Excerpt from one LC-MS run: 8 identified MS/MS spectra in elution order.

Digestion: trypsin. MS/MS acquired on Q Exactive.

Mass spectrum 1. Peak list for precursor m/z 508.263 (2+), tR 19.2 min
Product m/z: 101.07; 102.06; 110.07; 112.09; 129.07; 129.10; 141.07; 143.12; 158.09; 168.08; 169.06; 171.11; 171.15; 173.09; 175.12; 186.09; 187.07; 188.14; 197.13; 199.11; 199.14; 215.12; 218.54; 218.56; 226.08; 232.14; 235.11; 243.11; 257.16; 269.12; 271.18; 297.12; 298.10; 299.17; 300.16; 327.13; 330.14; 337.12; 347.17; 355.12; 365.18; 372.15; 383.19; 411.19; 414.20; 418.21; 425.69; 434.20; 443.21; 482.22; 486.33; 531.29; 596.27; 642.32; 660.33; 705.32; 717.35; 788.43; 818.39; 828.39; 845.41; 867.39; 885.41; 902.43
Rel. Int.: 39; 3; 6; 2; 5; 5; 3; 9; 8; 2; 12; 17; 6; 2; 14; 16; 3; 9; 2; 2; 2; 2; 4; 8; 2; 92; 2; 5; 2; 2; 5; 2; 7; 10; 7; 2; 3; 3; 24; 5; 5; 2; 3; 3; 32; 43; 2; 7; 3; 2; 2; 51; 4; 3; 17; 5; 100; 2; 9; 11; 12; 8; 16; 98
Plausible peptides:
1) IGQGELADGR	0.99
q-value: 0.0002
Residues the ladder does not order: none
Annotated peaks:
- y7+, 717.35
- y9+, 902.43
- y2+, 232.14
- y5+, 531.29
- y4+, 418.21
- immonium Q, 101.07
- y8-H2O++, 414.20
- y3+, 347.17
- y6+, 660.33
- b2+, 171.11
- internal GQ, 186.09
- y9-NH3+, 885.41
- y1+, 175.12
- y8+, 845.41
- internal GE-H2O, 169.06
- y8-NH3+, 828.39
- b3+, 299.17
- a2+, 143.12
- y1-NH3+, 158.09
- internal GEL, 300.16
- a3+, 271.18
- internal GQG, 243.11
- internal GE, 187.07
- y9-NH3++, 443.21
- y3-NH3+, 330.14
- immonium E, 102.06
- y6-H2O+, 642.32
- internal GQGE, 372.15
- y2-NH3+, 215.12
- immonium R-NH3, 112.09

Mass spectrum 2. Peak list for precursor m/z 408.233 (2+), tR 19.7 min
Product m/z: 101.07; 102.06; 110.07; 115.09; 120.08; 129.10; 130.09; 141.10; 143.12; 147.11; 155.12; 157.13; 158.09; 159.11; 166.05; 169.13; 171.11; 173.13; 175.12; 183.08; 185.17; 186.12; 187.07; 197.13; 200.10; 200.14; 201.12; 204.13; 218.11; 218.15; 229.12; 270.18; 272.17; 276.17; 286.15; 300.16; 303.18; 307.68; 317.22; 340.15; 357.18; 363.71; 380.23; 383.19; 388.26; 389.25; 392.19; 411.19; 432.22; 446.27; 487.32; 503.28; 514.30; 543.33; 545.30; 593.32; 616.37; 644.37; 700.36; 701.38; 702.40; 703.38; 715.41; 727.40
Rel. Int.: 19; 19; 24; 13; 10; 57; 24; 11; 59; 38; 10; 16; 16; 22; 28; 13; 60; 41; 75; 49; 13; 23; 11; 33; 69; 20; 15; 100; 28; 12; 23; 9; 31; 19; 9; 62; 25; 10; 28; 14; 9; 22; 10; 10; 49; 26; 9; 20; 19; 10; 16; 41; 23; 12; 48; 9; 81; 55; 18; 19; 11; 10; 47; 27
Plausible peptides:
1) AQIDAIGK	0.90
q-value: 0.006
Residues the ladder does not order: A1-Q2
Annotated peaks:
- y2+, 204.13
- y6+, 616.37
- b2+, 200.10
- internal IDA, 300.16
- y1-H2O+, 129.10
- y4+, 388.26
- b2-NH3+, 183.08
- y5+, 503.28
- y1+, 147.11
- y3+, 317.22
- y7-NH3+, 727.40
- y1-NH3+, 130.09
- y2-H2O+, 186.12
- y7-H2O++, 363.71
- b4-NH3+, 411.19
- immonium Q, 101.07
- internal QID, 357.18

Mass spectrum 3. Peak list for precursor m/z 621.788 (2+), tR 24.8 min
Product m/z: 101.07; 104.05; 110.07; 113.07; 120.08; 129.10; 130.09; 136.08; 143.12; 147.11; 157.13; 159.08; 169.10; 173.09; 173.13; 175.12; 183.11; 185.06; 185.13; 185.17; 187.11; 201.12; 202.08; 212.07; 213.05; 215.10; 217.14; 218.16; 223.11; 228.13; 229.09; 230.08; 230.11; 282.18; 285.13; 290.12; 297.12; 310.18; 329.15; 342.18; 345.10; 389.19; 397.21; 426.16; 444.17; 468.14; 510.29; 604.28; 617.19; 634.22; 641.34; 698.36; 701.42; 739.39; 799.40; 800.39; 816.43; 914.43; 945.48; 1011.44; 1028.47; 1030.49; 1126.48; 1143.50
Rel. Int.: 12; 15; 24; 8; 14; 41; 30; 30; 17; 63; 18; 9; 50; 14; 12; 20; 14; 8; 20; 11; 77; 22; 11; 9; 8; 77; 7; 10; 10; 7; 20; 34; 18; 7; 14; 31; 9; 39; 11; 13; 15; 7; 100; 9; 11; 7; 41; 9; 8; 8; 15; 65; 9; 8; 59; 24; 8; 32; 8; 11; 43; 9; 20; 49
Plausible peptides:
1) VDNDTGMISYK	0.99
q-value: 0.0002
Residues the ladder does not order: none
Annotated peaks:
- y3+, 397.21
- a2+, 187.11
- b2+, 215.10
- y6+, 698.36
- y1+, 147.11
- y7+, 799.40
- y10+, 1143.50
- y9+, 1028.47
- y1-H2O+, 129.10
- y4+, 510.29
- y2+, 310.18
- internal DN, 230.08
- y8+, 914.43
- internal TGM, 290.12
- immonium Y, 136.08
- y1-NH3+, 130.09
- internal IS, 201.12
- y10-NH3+, 1126.48
- immonium M, 104.05
- y5+, 641.34
- internal DND, 345.10
- internal IS-H2O, 183.11
- internal IS-CO, 173.13
- b4+, 444.17
- b3+, 329.15
- internal DN-CO, 202.08
- y9-NH3+, 1011.44
- internal TG, 159.08
- b4-H2O+, 426.16
- internal GMIS, 389.19

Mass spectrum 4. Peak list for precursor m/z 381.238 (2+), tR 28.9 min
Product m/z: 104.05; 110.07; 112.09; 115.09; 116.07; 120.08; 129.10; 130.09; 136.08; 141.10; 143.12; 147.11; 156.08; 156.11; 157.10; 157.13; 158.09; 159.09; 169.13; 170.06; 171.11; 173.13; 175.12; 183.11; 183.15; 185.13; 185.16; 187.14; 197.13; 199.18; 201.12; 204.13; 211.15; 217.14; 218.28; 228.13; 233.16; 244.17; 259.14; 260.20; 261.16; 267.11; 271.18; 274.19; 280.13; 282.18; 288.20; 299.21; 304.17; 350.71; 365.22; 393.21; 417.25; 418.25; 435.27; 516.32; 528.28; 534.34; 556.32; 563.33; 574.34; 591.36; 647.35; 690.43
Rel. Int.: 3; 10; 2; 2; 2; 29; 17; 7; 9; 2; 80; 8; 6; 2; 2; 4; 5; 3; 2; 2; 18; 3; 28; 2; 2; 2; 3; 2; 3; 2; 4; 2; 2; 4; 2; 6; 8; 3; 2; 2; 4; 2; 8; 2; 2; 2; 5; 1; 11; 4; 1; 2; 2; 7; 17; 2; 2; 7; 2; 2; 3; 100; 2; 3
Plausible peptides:
1) AVGVFIR	0.99
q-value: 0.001
Residues the ladder does not order: none
Annotated peaks:
- y5+, 591.36
- a2+, 143.12
- immonium F, 120.08
- y1+, 175.12
- b2+, 171.11
- internal VG-CO, 129.10
- y3+, 435.27
- internal GVF, 304.17
- y2-NH3+, 271.18
- internal FI-CO, 233.16
- y3-NH3+, 418.25
- y4+, 534.34
- b3+, 228.13
- y2+, 288.20
- y1-NH3+, 158.09
- internal FI, 261.16
- y6+, 690.43
- y5-NH3+, 574.34
- internal VG, 157.10
- immonium R-NH3, 112.09
- internal GVFI, 417.25

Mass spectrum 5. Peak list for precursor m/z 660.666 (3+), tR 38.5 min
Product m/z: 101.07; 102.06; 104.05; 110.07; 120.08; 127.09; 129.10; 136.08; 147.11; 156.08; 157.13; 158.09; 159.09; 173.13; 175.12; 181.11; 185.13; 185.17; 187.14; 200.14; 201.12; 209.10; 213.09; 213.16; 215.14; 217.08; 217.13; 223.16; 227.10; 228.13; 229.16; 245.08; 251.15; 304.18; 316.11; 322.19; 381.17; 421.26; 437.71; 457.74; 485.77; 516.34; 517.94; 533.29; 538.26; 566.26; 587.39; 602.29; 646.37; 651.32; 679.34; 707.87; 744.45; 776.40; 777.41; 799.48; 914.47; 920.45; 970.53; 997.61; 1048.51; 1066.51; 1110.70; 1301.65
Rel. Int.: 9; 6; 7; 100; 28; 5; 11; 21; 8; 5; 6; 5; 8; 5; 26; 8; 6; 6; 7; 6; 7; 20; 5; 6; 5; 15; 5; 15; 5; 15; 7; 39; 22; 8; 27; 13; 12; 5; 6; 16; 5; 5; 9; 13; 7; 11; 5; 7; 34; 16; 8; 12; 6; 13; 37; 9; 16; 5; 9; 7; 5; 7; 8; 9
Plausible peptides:
1) DEALHLTGTQHMLNLMR	0.99
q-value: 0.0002
Residues the ladder does not order: D1-E2, T7-Q10, N14-M16
Annotated peaks:
- immonium H, 110.07
- b2+, 245.08
- y6+, 777.41
- y5+, 646.37
- b3+, 316.11
- y1+, 175.12
- internal LH, 251.15
- y7+, 914.47
- y7++, 457.74
- y11++, 651.32
- a2+, 217.08
- internal LN, 228.13
- internal LH-CO, 223.16
- internal ALH, 322.19
- y4+, 533.29
- y13++, 776.40
- y12++, 707.87
- b5+, 566.26
- y11+, 1301.65
- immonium Q, 101.07
- b6+, 679.34
- b10+, 1066.51
- immonium M, 104.05
- b11++, 602.29
- internal LT-CO, 187.14
- a5+, 538.26
- internal AL-CO, 157.13
- internal AL, 185.13
- immonium E, 102.06
- internal LN-CO, 200.14
- b9-H2O+, 920.45
- internal LT, 215.14
- b10-H2O+, 1048.51
- y1-NH3+, 158.09

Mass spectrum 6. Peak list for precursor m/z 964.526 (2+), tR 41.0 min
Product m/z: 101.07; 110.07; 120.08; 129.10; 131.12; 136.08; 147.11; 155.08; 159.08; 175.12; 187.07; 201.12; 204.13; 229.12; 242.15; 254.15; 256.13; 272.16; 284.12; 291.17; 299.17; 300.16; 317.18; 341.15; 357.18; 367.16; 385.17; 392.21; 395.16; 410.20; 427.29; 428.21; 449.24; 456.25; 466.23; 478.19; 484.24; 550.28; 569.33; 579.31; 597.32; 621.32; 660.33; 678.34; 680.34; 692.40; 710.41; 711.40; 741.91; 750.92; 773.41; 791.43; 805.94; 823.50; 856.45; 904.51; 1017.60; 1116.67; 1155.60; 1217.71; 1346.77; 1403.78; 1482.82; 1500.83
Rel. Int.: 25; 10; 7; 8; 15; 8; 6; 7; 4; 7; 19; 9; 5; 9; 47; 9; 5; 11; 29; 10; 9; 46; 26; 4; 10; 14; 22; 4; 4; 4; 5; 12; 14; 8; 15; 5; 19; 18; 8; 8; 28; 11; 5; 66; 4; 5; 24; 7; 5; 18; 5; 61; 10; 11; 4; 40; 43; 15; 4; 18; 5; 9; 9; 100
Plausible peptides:
1) ADLQPGETVLIIGATGTSGK	0.99
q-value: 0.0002
Residues the ladder does not order: A1-D2, G6-E7
Annotated peaks:
- y16+, 1500.83
- y8+, 678.34
- y9+, 791.43
- internal LQ, 242.15
- b3+, 300.16
- y11+, 1017.60
- y10+, 904.51
- internal PGE, 284.12
- internal PGETVL, 597.32
- immonium Q, 101.07
- internal PGET, 385.17
- internal PGETV, 484.24
- b2+, 187.07
- y6+, 550.28
- y16++, 750.92
- y13+, 1217.71
- y12+, 1116.67
- y5+, 449.24
- b4+, 428.21
- y7+, 621.32
- a3+, 272.16
- internal DLQ, 357.18
- y17-H2O++, 805.94
- y3+, 291.17
- internal TV, 201.12
- y16-H2O+, 1482.82
- internal DL, 229.12
- y15+, 1403.78
- y1-H2O+, 129.10
- internal PG, 155.08
- y1+, 147.11
- y9-H2O+, 773.41
- internal TVLI, 427.29
- y2+, 204.13
- y8-H2O+, 660.33
- y16-H2O++, 741.91
- b4-H2O+, 410.20
- y4+, 392.21
- a2+, 159.08

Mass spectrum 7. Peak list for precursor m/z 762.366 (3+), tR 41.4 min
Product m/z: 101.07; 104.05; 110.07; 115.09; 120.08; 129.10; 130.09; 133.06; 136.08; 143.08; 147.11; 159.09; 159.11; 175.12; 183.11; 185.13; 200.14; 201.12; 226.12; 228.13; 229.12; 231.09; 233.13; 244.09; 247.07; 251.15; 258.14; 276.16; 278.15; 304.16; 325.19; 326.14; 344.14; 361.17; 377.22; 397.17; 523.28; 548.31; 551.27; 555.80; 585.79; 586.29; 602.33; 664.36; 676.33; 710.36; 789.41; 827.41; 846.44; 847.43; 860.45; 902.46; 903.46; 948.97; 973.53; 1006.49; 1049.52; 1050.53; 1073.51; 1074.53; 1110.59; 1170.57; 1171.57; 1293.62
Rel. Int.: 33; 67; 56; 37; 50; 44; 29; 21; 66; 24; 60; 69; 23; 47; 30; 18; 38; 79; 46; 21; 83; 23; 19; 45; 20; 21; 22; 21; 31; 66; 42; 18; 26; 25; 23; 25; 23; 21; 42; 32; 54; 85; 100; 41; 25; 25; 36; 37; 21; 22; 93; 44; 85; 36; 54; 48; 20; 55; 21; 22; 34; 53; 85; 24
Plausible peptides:
1) AAMDSGVATRPIEDFDAYVEK	0.90
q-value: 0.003
Residues the ladder does not order: S5-V7, A8-V19
Annotated peaks:
- immonium M, 104.05
- immonium Y, 136.08
- y1+, 147.11
- immonium F, 120.08
- y18++, 1006.49
- y1-H2O+, 129.10
- y14++, 827.41
- a2+, 115.09
- y17++, 948.97
- y1-NH3+, 130.09
- b2+, 143.08
- y2-H2O+, 258.14
- y2+, 276.16
- internal GVA, 228.13
Another precursor seems to contribute: VEDQFGGWPQVMK (2+), giving b2+ 229.12, y2+ 278.15, b3+ 344.14, y3+ 377.22, y5+ 602.33, y8+ 902.46, y9+ 1049.52

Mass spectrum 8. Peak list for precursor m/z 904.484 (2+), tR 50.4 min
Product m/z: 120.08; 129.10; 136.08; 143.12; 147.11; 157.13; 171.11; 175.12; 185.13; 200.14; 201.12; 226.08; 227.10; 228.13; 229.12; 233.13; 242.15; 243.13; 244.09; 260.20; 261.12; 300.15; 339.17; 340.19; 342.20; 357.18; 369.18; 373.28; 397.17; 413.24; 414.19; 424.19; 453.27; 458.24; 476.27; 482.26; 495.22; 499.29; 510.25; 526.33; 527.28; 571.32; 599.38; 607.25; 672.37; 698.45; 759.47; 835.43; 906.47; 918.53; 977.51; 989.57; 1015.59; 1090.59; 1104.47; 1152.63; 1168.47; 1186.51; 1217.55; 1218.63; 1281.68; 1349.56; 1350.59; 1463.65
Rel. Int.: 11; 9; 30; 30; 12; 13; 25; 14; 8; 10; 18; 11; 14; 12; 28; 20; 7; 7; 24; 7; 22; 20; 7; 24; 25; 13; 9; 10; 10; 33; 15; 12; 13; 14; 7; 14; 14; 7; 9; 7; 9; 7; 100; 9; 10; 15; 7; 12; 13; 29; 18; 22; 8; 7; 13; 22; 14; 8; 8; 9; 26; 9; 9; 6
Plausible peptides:
1) GIENIEYAGYVPELLK	0.99
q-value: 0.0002
Residues the ladder does not order: G1-I2, N4-I5, G9-Y10, P12-E13
Annotated peaks:
- y5+, 599.38
- a2+, 143.12
- immonium Y, 136.08
- y8+, 918.53
- y11+, 1281.68
- b2+, 171.11
- internal PEL, 340.19
- y9+, 989.57
- y10+, 1152.63
- b3+, 300.15
- y6+, 698.45
- internal PELL, 453.27
- internal IEN, 357.18
- y1+, 147.11
- y3+, 373.28
- b4-NH3+, 397.17
- b5+, 527.28
- y1-H2O+, 129.10
- b5-NH3+, 510.25
- internal IEN-H2O, 339.17
- a5+, 499.29
- y2+, 260.20
Another precursor seems to contribute: DIIAILGM(+15.99)DELSEEDK (2+), giving b2+ 229.12, b3+ 342.20, b4+ 413.24, y5+ 607.25, y10+ 1168.47